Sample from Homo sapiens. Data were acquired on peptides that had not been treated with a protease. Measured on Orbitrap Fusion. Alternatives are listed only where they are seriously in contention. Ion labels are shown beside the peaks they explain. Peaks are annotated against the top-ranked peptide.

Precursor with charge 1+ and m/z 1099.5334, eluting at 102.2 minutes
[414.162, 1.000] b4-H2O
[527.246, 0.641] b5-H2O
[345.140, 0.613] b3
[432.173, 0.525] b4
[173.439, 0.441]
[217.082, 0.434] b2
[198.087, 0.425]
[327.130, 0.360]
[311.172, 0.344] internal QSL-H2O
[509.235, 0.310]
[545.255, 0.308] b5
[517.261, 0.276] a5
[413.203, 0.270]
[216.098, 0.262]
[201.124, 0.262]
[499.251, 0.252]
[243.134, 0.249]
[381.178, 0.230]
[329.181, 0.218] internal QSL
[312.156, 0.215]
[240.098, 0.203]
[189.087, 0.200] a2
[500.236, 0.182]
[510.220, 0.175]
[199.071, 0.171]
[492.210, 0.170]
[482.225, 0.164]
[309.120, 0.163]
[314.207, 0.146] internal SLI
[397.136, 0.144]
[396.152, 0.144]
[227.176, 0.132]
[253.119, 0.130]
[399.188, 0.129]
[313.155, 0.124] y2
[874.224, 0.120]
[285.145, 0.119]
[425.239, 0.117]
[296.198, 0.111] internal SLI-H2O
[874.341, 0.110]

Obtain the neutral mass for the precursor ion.
Using (m/z − 1.00728) × 1, the mass is 1098.526 Da.

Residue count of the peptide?
Residues: 9.

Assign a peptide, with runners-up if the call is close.
SEQSLIEFF
Match probability: 99%
Other contenders: none in contention

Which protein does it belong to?
Retinoblastoma-like protein 2 (RBL2, Q08999), residues 121 to 129.